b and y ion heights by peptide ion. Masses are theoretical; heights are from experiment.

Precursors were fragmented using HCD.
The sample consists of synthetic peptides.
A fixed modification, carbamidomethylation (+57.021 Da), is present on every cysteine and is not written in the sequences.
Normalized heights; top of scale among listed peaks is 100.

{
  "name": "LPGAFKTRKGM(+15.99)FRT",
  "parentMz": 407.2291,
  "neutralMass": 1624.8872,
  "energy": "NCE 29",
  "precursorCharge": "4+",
  "mz": [504.94,472.59,708.38,506.77,644.35,570.82,429.90,453.58,679.87,456.25,211.14,276.17],
  "abundance": [100.0,50.0,23.0,10.0,10.0,9.0,6.0,6.0,6.0,2.0,1.0,1.0],
  "label": ["y13+++","y12+++","y12++","y8++","y10++","y9++","y10+++","y11+++","y11++","y7++","b2","y2"]
}

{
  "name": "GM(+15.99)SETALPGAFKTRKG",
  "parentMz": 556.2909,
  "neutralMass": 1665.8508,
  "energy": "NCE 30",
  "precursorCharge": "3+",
  "mz": [481.28,731.90,205.06,961.56,623.87,573.34,537.82,688.39,292.10,736.45,461.28,589.38,864.51,368.73,421.14,1074.64,404.25,432.76,807.48,204.13,1145.68],
  "abundance": [100.0,100.0,77.0,66.0,56.0,31.0,29.0,23.0,11.0,7.0,6.0,6.0,5.0,3.0,3.0,3.0,2.0,2.0,2.0,1.0,1.0],
  "label": ["y9++","y14++","b2","y9","y12++","y11++","y10++","y13++","b3","y6","y4","y5","y8","y6++","b4","y10","y7++","y8++","y7","y2","y11"]
}

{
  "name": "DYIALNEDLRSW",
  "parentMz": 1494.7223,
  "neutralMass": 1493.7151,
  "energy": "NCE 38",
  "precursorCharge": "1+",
  "mz": [561.31,279.10,392.18,463.22,292.13,1379.70,448.23,676.34,205.10,1203.60,576.30,805.38,819.39,1103.55],
  "abundance": [100.0,80.0,73.0,40.0,22.0,14.0,13.0,10.0,8.0,5.0,4.0,3.0,3.0,3.0],
  "label": ["y4","b2","b3","b4","y2","y11","y3","y5","y1","b10","b5","y6","b7","y9"]
}

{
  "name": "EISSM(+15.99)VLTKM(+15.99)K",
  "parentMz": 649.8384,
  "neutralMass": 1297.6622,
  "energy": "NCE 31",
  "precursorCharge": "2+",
  "mz": [528.78,1056.54,243.13,523.29,294.15,636.37,147.11,485.26,422.24,585.32,735.44,969.51,882.48,441.74,663.30,564.23,330.17],
  "abundance": [100.0,64.0,40.0,40.0,36.0,36.0,28.0,28.0,24.0,24.0,24.0,20.0,16.0,12.0,12.0,8.0,4.0],
  "label": ["y9++","y9","b2","y4","y2","y5","y1","y8++","y3","y10++","y6","y8","y7","y7++","b6","b5","b3"]
}

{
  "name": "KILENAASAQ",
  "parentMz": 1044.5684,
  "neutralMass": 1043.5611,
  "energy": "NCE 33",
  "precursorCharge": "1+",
  "mz": [740.43,898.50,669.39,827.46,484.31,598.36,147.08,305.15,355.27,376.18,561.26,218.11,242.19,803.39,447.22,690.31],
  "abundance": [100.0,94.0,73.0,73.0,45.0,32.0,25.0,21.0,20.0,16.0,15.0,13.0,11.0,11.0,9.0,6.0],
  "label": ["b7","b9","b6","b8","b4","b5","y1","y3","b3","y4","y6","y2","b2","y8","y5","y7"]
}

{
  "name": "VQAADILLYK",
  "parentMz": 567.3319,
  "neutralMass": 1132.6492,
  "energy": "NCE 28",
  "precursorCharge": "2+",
  "mz": [906.53,228.13,835.49,423.26,310.18,764.46,147.11,299.17,536.34,649.43,1034.59,517.80,711.40],
  "abundance": [100.0,45.0,21.0,12.0,10.0,10.0,9.0,9.0,9.0,8.0,5.0,3.0,1.0],
  "label": ["y8","b2","y7","y3","y2","y6","y1","b3","y4","y5","y9","y9++","b7"]
}

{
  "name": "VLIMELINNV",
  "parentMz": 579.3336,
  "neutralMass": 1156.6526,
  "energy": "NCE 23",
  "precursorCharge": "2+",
  "mz": [699.41,213.16,586.33,326.24,346.17,232.13,812.49,926.54,832.42,118.09],
  "abundance": [100.0,89.0,64.0,51.0,47.0,46.0,44.0,37.0,29.0,22.0],
  "label": ["b6","b2","b5","b3","y3","y2","b7","b8","y7","y1"]
}

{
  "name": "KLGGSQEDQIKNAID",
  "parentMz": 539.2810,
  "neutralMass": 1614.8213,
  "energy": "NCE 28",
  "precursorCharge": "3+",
  "mz": [685.36,134.04,649.84,741.90,1056.53,592.82,560.30,943.45,815.39,571.32,673.39,247.13,700.36,408.20,242.19,350.68,443.26,472.23,1184.63,356.23,528.77,801.45,916.47],
  "abundance": [100.0,31.0,31.0,18.0,15.0,11.0,7.0,7.0,6.0,5.0,5.0,4.0,4.0,3.0,2.0,2.0,2.0,2.0,2.0,1.0,1.0,1.0,1.0],
  "label": ["b13++","y1","b12++","b14++","b10","b11++","y5","b9","b8","b6","y6","y2","b7","b8++","b2","b7++","b5","b9++","b11","b4","b10++","y7","y8"]
}

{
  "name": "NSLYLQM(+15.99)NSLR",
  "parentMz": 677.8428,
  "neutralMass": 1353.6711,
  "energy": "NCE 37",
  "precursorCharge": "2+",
  "mz": [315.17,202.08,175.12,877.46,375.24,636.31,764.37,1040.52,489.28,288.20,478.23,1153.60,382.69,439.23,520.76],
  "abundance": [100.0,71.7,41.3,37.0,35.9,29.3,29.3,26.1,21.7,12.0,6.5,3.3,2.2,2.2,2.2],
  "label": ["b3","b2","y1","y7","y3","y5","y6","y8","y4","y2","b4","y9","y6++","y7++","y8++"]
}

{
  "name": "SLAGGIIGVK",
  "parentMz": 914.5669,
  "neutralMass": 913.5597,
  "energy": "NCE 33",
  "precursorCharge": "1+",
  "mz": [416.29,303.20,386.20,499.29,643.41,147.11,714.45,246.18,586.39,201.12,529.37,768.46,272.16],
  "abundance": [100.0,86.0,48.0,38.0,31.0,30.0,26.0,13.0,13.0,12.0,12.0,10.0,5.0],
  "label": ["y4","y3","b5","b6","y7","y1","y8","y2","y6","b2","y5","b9","b3"]
}

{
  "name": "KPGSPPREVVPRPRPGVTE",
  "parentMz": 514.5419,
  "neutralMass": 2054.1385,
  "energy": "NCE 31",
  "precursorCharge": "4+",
  "mz": [643.02,610.67,603.85,591.66],
  "abundance": [100.0,12.0,2.0,1.0],
  "label": ["y18+++","y17+++","y11++","y16+++"]
}

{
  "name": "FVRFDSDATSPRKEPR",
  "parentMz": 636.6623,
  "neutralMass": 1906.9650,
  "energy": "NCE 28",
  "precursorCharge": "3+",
  "mz": [272.17,818.91,521.29,867.40,622.32,754.39,665.34,753.37,175.12,247.14,391.74,403.25,679.84,690.34,529.31,938.44],
  "abundance": [100.0,76.0,46.0,23.0,15.0,12.0,8.0,8.0,6.0,2.0,2.0,2.0,2.0,2.0,1.0,1.0],
  "label": ["y2","b14++","y9++","b7","y11++","b13++","b5","y13++","y1","b2","y6++","b3","y12++","b12++","y4","b8"]
}

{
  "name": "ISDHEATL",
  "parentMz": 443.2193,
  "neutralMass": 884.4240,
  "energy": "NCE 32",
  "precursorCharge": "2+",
  "mz": [132.10,653.29,582.25,754.34,233.15,772.35,453.21,570.29,201.12,291.63,377.67,685.32,327.15,316.15,433.23],
  "abundance": [100.0,76.0,71.0,52.0,39.0,37.0,27.0,16.0,9.0,7.0,5.0,4.0,2.0,1.0,1.0],
  "label": ["y1","b6","b5","b7","y2","y7","b4","y5","b2","b5++","b7++","y6","b6++","b3","y4"]
}